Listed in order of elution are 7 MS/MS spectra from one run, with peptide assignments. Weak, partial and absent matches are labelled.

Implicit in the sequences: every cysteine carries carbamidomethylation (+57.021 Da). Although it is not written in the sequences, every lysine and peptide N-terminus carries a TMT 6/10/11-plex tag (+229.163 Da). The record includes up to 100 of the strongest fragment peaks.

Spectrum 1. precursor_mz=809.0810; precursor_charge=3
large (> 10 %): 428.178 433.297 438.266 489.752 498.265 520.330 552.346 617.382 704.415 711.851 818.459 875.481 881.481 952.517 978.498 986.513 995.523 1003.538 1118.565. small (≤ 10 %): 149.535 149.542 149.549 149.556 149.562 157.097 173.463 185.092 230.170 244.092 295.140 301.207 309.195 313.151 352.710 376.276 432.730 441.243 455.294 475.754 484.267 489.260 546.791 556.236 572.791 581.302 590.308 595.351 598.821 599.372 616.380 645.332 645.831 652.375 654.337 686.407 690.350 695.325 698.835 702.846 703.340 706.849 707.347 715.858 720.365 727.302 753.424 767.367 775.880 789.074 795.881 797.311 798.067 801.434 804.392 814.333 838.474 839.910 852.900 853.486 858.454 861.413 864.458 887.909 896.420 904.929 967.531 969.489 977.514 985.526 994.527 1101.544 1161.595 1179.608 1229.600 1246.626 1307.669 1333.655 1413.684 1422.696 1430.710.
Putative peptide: AHR[+0.9840]GTQNPSQDQGNSPSGK (fairly confident)
Modified residues: citrullination on R3 | Error: +2.6 ppm | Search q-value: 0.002 | Protein: Semenogelin-1 (SEMG1, P04279) | Taxon: Homo sapiens
What each peak is:
mz,ion
617.38,y4
995.52,b7
875.48,y7
704.42,y5
498.27,b7++
1118.57,y9
978.50,b7-NH3
818.46,y6
881.48,b6
520.33,y3
433.30,y2
711.85,b11++
986.51,y8-NH3
1003.54,y8
438.27,b2
489.75,b7-NH3++
428.18,internal-PSQD
715.86,y12++
309.20,y4++
753.42,b5
707.35,y12-NH3++
1430.71,y12
703.34,b11-NH3++
590.31,b9++
1246.63,y10
230.17,cleaved tag
581.30,b9-H2O++
858.45,y7-NH3
1101.54,y9-NH3
775.88,b12++
595.35,b3
376.28,y1
1229.60,y10-NH3
861.41,b14++
441.24,b6++
967.53,a7
1333.66,y11
556.24,internal-PSQDQ
1422.70,b11
546.79,b8++
489.26,b7-H2O++
301.21,b1
1179.61,b9
652.38,b4
801.43,y6-NH3
767.37,b12-NH3++
804.39,b13++
864.46,b6-NH3
185.09,internal-PS
313.15,internal-PSQ
244.09,internal-QD
645.83,b10-H2O++ isotope
645.33,b10-H2O++
654.34,b10++
853.49,a6
1307.67,b10
706.85,y12-H2O++
896.42,b15-NH3++
1161.60,b9-H2O
295.14,internal-PSQ-H2O
1413.68,y12-NH3
852.90,b14-NH3++
157.10,internal-PS-CO
977.51,b7-H2O
686.41,y5-H2O
795.88,b13-NH3++
702.85,b11-H2O++
599.37,y4-H2O
432.73,b6-NH3++
904.93,b15++
352.71,y5++
985.53,y8-H2O

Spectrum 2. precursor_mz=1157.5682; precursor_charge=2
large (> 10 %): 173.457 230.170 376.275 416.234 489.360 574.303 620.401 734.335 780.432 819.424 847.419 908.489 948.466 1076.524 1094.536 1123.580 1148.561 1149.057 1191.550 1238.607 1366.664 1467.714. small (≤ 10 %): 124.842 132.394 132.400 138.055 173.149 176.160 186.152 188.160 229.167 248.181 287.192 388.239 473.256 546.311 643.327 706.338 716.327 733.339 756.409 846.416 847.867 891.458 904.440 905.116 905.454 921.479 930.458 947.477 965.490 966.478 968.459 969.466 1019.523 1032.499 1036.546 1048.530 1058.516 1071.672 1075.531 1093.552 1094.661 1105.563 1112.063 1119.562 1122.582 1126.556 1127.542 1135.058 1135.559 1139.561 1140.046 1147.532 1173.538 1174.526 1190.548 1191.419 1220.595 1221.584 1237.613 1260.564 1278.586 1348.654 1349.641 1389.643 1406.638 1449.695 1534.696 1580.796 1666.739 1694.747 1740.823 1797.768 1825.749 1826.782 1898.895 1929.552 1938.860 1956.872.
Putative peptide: GEGTCITQN[+0.9840]SQQCMLK (confident)
Modified residues: deamidation on N9 | Error: +2.1 ppm | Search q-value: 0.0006 | Protein: Acrosomal protein SP-10 (ACRV1, P26436) | Taxon: Homo sapiens
What each peak is:
mz,ion
1123.58,y7
1191.55,b9
1238.61,y8
376.28,y1
1149.06,precursor-NH3++
230.17,cleaved tag
1076.52,b8
847.42,b6
734.34,b5
948.47,b7
1148.56,precursor-H2O++
780.43,y4
1467.71,y10
416.23,b2
489.36,y2
819.42,a6
1366.66,y9
620.40,y3
574.30,b4
908.49,y5
1036.55,y6
706.34,a5
1058.52,b8-H2O
1278.59,b10
473.26,b3
1048.53,a8
1406.64,b11
287.19,b1
546.31,a4
1580.80,y11
388.24,a2
1898.90,y14
1534.70,b12
930.46,b7-H2O
1938.86,b15
1349.64,y9-NH3
891.46,y5-NH3
1105.56,y7-H2O
1740.82,y12
1173.54,b9-H2O
1221.58,y8-NH3
1174.53,b9-NH3
1019.52,y6-NH3
1449.70,y10-H2O
1348.65,y9-H2O
1260.56,b10-H2O
1220.60,y8-H2O
716.33,b5-H2O

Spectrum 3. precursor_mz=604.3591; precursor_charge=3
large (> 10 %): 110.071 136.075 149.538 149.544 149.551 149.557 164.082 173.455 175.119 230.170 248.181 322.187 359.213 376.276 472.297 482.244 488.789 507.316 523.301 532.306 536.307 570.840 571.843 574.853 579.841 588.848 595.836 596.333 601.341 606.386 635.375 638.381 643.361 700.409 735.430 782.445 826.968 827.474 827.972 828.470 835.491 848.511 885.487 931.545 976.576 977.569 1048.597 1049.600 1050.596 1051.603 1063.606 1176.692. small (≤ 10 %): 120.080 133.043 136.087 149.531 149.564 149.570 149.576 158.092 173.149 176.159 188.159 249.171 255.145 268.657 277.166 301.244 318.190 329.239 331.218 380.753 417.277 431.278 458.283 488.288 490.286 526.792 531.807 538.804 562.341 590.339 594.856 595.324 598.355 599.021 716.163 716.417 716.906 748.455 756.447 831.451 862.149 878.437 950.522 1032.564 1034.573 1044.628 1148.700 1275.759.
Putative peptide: KPLEDLVCK with a sodium ion in place of a proton (+21.982 Da) (unlocalised) (leaning)
What each peak is:
mz,ion
536.31,y2
230.17,cleaved tag
532.31,b5++
635.38,y3
376.28,y1
588.85,b6++
931.55,b4-NH3
1063.61,b5
638.38,b7++
523.30,b5-H2O++
579.84,b6-H2O++
1176.69,b6
748.46,y4
133.04,immonium C(cam)
1148.70,a6
268.66,y2++
598.36,precursor-H2O+++
1275.76,b7
318.19,y3++

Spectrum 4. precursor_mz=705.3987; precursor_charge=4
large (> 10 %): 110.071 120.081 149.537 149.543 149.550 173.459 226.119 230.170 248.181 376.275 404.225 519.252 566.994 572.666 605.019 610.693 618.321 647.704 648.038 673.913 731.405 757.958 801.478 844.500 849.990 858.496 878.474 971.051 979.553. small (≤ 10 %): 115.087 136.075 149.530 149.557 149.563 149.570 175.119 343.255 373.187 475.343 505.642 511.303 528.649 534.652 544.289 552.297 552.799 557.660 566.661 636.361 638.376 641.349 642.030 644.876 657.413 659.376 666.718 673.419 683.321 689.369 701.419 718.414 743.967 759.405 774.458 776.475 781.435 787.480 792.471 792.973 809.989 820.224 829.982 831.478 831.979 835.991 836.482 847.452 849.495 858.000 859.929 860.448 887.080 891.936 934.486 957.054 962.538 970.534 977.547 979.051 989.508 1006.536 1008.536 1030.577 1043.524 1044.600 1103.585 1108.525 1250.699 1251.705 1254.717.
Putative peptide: W[+31.9898]KRPTELLSNPQFIVDGATR (fairly confident)
Modified residues: dioxidation on W1 | Error: +4.0 ppm | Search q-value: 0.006 | Protein: Calpain-1 catalytic subunit (CAPN1, P07384) | Taxon: Homo sapiens
What each peak is:
mz,ion
858.50,b10++
878.47,y8
618.32,y6
731.41,y7
404.23,y4
971.05,b12++
519.25,y5
801.48,b9++
230.17,cleaved tag
572.67,b10+++
120.08,immonium F
226.12,internal-PQ
605.02,b11+++
757.96,b8++
648.04,b12+++ isotope
849.99,b10-NH3++
647.70,b12+++
792.97,b9-H2O++ isotope
641.35,internal-PTELLS
175.12,y1
989.51,y9-NH3
849.50,b10-H2O++
701.42,b7++
1006.54,y9
1103.59,y10
792.47,b9-H2O++
644.88,b6++
534.65,b9+++
552.80,y10++ isotope
552.30,y10++
787.48,b2-H2O
962.54,b12-NH3++
505.64,b8+++
373.19,internal-PQF
636.36,b6-NH3++

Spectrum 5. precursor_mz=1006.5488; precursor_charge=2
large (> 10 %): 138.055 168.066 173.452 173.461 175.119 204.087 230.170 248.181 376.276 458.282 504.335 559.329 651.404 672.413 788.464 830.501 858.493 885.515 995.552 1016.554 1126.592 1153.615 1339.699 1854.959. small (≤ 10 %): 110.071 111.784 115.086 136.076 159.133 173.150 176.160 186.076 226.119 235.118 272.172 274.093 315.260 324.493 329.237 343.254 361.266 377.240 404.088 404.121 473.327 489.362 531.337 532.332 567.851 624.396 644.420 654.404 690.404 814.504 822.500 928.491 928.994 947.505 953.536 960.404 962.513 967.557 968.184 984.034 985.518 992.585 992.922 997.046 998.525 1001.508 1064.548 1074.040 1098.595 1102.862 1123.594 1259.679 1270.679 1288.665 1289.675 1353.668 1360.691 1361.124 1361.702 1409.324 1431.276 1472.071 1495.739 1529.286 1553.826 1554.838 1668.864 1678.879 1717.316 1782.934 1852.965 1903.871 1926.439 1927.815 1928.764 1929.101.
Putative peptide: LDTLWHMPHFQK as its M+1 isotope (fairly confident)
Modified residues: only the fixed ones | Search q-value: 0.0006 | Protein: Cilia- and flagella-associated protein 77 (CFAP77, Q6ZQR2) | Taxon: Homo sapiens
What each peak is:
mz,ion
885.52,y5
230.17,cleaved tag
995.55,b6
672.41,b4
858.49,b5
1126.59,b7
376.28,y1
1016.55,y6
1153.62,y7
458.28,b2
651.40,y3
559.33,b3
504.34,y2
788.46,y4
1339.70,y8
830.50,a5
110.07,immonium H
967.56,a6
644.42,a4
997.05,precursor-H2O++
343.25,b1
1554.84,y10 isotope
1098.60,a7
1668.86,y11
315.26,a1
235.12,internal-PH
1553.83,y10
654.40,b4-H2O
531.34,a3

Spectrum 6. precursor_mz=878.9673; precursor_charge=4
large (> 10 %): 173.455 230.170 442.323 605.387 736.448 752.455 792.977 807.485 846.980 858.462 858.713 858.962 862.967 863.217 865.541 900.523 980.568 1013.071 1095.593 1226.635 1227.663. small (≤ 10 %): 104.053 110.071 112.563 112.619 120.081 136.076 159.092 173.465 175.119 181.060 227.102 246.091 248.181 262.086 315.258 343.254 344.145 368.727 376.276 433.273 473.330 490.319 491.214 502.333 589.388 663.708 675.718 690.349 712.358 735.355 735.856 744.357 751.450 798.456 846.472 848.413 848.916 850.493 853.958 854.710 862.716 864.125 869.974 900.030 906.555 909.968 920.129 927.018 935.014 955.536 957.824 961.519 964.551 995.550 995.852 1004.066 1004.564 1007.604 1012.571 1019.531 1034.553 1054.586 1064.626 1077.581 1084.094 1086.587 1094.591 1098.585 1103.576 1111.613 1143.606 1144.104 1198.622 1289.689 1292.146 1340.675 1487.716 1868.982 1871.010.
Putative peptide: LVYFIDDMNM[+15.9949]PEVDKYGTVAPHTLIR as its M+1 isotope (confident)
Modified residues: oxidation on M10 | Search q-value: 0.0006 | Protein: Dynein axonemal heavy chain 17 (DNAH17, Q9UFH2) | Taxon: Homo sapiens
What each peak is:
mz,ion
1013.07,y16++
752.46,b4
1095.59,b7
605.39,b3
736.45,y6
863.22,precursor-CH4SO++++ 2nd isotope
865.54,b5
792.98,y12++
862.97,precursor-CH4SO++++ isotope
980.57,b6
230.17,cleaved tag
442.32,b2
807.49,y7
1226.64,b8
850.49,y13++
120.08,immonium F
1064.63,y10
862.72,precursor-CH4SO++++
1340.68,b9
343.25,b1
900.03,y14++
175.12,y1
964.55,y15++
1111.61,y18-CH4SO++
1054.59,y17-CH4SO++
104.05,immonium M
136.08,immonium Y
1004.56,y16-NH3++
906.56,y8
1144.10,y18++ isotope
1086.59,y17++
1007.60,y9
798.46,internal-PEVDK
227.10,internal-PE
368.73,y6++
1004.07,y16-H2O++
344.15,internal-IDD
675.72,y16+++
262.09,internal-NM[+15.9949]
315.26,a1
502.33,y4
491.21,internal-FIDD
1143.61,y18++
246.09,internal-MN
961.52,internal-PEVDKY
110.07,immonium H
1487.72,b10
955.54,y15-H2O++
1077.58,b7-H2O

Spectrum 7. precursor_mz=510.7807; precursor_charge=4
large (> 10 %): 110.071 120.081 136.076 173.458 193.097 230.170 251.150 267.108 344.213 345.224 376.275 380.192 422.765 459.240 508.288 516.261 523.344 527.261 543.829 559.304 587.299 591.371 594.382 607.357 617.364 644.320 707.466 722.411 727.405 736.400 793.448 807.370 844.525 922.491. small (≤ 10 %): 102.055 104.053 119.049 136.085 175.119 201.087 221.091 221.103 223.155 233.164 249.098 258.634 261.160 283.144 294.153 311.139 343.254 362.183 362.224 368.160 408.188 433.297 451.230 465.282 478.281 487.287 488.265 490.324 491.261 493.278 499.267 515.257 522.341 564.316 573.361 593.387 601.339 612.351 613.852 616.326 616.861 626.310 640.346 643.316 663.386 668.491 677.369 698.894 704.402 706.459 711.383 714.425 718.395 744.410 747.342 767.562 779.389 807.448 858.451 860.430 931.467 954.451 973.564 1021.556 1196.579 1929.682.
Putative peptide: NN[+0.9840]GAGYFLEHLAFK (confident)
Modified residues: deamidation on N2 | Error: +2.7 ppm | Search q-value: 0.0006 | Protein: Cytochrome b-c1 complex subunit 1, mitochondrial (UQCRC1, P31930) | Taxon: Homo sapiens
What each peak is:
mz,ion
136.08,immonium Y
594.38,y3
644.32,b5
516.26,b3
523.34,y2
707.47,y4
120.08,immonium F
376.28,y1
617.36,y8++
459.24,b2
587.30,b4
422.77,y5++
193.10,internal-GY-CO
110.07,immonium H
380.19,internal-LEH
543.83,y7++
267.11,internal-EH
559.30,a4
344.21,b1
844.53,y5
527.26,internal-FLEH
251.15,internal-HL
727.41,y10++
230.17,cleaved tag
487.29,y6++
233.16,internal-FL-CO
488.27,a3
616.33,a5
249.10,internal-EH-H2O
973.56,y6
368.16,internal-GYF
223.16,internal-HL-CO
283.14,internal-YF-CO
493.28,internal-LEHL
102.06,immonium E
698.89,y9++
954.45,b7
626.31,b5-H2O
311.14,internal-YF
261.16,internal-FL
362.18,internal-LEH-H2O
1196.58,b9
221.09,internal-GY
478.28,y6-H2O++
718.40,y10-H2O++
451.23,internal-EHLA

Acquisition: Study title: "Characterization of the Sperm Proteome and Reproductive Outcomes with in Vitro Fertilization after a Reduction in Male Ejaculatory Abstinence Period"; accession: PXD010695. The sample was taken from Homo sapiens. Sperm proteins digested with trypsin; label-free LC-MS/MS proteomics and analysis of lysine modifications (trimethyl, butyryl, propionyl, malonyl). Recorded for this sample: material: sperm from semen; clinical group: normal. Protein cleavage by trypsin. Instrument and fragmentation method: Orbitrap Fusion, HCD.